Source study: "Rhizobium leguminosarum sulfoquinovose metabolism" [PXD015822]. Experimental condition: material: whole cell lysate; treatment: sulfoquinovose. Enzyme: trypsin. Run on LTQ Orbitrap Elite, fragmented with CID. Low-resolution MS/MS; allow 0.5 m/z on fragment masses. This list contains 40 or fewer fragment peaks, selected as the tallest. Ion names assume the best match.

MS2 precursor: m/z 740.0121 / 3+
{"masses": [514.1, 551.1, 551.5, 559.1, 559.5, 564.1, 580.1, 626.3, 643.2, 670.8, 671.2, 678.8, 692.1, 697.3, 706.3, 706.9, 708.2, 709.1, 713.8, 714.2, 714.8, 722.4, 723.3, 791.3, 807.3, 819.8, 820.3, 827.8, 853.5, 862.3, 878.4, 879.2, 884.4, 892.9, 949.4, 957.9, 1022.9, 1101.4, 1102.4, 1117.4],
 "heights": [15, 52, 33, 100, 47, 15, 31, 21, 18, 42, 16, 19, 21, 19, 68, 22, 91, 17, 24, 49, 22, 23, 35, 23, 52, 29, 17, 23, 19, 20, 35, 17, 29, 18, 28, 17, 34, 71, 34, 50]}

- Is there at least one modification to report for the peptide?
  Yes. Reportable: oxidation on M18.

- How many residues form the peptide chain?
  The peptide has 20 residues.

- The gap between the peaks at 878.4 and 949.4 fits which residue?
  The gap comes to 71.0. The residue that fits is alanine (A), residue mass 71.0.

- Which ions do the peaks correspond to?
  * 551.1 = b10++
* 559.1 = y10++
* 580.1 = y4
* 626.3 = b12-H2O++
* 643.2 = y12-H2O++
* 670.8 = b13++
* 697.3 = b14-H2O++
* 706.3 = b14++
* 708.2 = y5
* 709.1 = y5 M+1
* 807.3 = y6
* 819.8 = b16++
* 878.4 = y7
* 879.2 = y7 M+1
* 884.4 = b17++
* 949.4 = y8
* 957.9 = b18++
* 1022.9 = b19++
* 1101.4 = b10
* 1102.4 = b10 M+1
* 1117.4 = y10

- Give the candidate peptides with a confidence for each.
  AHYALMDIDAPAAAVQEM[Oxidation]ER
ID confidence: 98%